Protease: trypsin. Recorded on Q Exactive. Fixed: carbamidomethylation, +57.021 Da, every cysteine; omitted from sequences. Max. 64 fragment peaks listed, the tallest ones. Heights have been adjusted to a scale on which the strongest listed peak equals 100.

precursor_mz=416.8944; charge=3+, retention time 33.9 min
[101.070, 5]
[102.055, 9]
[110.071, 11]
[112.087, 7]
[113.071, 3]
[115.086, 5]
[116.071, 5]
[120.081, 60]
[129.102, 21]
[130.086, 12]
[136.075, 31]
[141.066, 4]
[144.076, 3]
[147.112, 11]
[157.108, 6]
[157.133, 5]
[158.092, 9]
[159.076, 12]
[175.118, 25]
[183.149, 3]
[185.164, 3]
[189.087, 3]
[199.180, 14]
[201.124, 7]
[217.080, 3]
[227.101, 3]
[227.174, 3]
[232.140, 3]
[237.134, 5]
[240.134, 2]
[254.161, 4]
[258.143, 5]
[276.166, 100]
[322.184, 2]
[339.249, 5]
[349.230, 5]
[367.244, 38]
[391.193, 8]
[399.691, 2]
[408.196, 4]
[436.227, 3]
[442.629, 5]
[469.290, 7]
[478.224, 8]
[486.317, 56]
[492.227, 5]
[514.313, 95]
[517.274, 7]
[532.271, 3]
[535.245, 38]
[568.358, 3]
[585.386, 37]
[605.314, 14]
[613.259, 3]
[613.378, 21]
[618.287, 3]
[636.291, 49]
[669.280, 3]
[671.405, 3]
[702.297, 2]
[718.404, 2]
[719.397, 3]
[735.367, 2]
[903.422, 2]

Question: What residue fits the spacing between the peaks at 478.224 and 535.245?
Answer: The gap is 57.021, which matches glycine (G), residue mass 57.021.

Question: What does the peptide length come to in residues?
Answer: It contains 11 residues.

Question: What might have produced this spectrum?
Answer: RPLFVTGSDTR [confident, 99%]

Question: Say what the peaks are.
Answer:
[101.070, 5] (?)
[102.055, 9] (?)
[110.071, 11] (?)
[112.087, 7] (Imm-R-NH3)
[113.071, 3] (?)
[115.086, 5] (?)
[116.071, 5] (?)
[120.081, 60] (Imm-F)
[129.102, 21] (?)
[130.086, 12] (?)
[136.075, 31] (?)
[141.066, 4] (internal TG-H2O)
[144.076, 3] (?)
[147.112, 11] (?)
[157.108, 6] (y1-H2O)
[157.133, 5] (?)
[158.092, 9] (y1-NH3)
[159.076, 12] (internal TG)
[175.118, 25] (y1)
[183.149, 3] (?)
[185.164, 3] (?)
[189.087, 3] (internal DT-CO)
[199.180, 14] (?)
[201.124, 7] (internal VT)
[217.080, 3] (internal DT)
[227.101, 3] (?)
[227.174, 3] (?)
[232.140, 3] (?)
[237.134, 5] (b2-NH3)
[240.134, 2] (internal VTG-H2O)
[254.161, 4] (b2)
[258.143, 5] (internal VTG)
[276.166, 100] (y2)
[322.184, 2] (?)
[339.249, 5] (a3)
[349.230, 5] (b3-H2O)
[367.244, 38] (b3)
[391.193, 8] (y3)
[399.691, 2] (?)
[408.196, 4] (?)
[436.227, 3] (?)
[442.629, 5] (?)
[469.290, 7] (?)
[478.224, 8] (y4)
[486.317, 56] (a4)
[492.227, 5] (?)
[514.313, 95] (b4)
[517.274, 7] (?)
[532.271, 3] (?)
[535.245, 38] (y5)
[568.358, 3] (?)
[585.386, 37] (a5)
[605.314, 14] (?)
[613.259, 3] (?)
[613.378, 21] (b5)
[618.287, 3] (y6-H2O)
[636.291, 49] (y6)
[669.280, 3] (?)
[671.405, 3] (?)
[702.297, 2] (?)
[718.404, 2] (?)
[719.397, 3] (?)
[735.367, 2] (y7)
[903.422, 2] (?)

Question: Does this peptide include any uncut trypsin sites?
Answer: None were missed.

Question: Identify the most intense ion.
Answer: The ion observed at m/z 276.166 is y2. It represents the last 2 residues (TR), charge 1+.

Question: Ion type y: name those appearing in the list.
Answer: y1, y2, y3, y4, y5, y6 and y7.